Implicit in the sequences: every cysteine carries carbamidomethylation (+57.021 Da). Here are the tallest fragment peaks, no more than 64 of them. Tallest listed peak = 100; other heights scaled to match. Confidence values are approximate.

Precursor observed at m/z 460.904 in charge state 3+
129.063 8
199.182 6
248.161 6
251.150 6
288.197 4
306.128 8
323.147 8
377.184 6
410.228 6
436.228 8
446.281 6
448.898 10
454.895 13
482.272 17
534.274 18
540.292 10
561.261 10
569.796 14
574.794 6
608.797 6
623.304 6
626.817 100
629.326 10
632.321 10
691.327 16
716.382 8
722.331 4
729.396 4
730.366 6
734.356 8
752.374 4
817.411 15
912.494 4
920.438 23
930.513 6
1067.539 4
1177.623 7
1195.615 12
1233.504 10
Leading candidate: GANAHLSTFSFTK (prob. 99%)
Molecular formula: C62H93N17O19
Explained intensity: 53%
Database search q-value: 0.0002
Observed mass: 1379.690 Da
Fragment annotation:
y2	248.161
y5	629.326
y6	730.366
y7	817.411
y9	1067.539
y9(2+)	534.274
y10(2+)	569.796
y11(2+)	626.817
b8	752.374
y8-H2O	912.494
b8-H2O	734.356
b12-H2O(2+)	608.797
prec-H2O(3+)	454.895
int. HL	251.150
int. NAH	323.147
int. NAHL	436.228

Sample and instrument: The analysed material came from Mus musculus. The study sets up a method to isolate brain capillaries from a single mouse brain for proteomic analysis of the blood-brain barrier. This deposit holds the adult mouse data: brain capillary fractions and whole brain lysates, later compared with neonatal capillary fractions. Sample conditions: time: adult. Peptides were generated by digestion with trypsin. The mass spectrometer used for acquisition was TripleTOF 5600.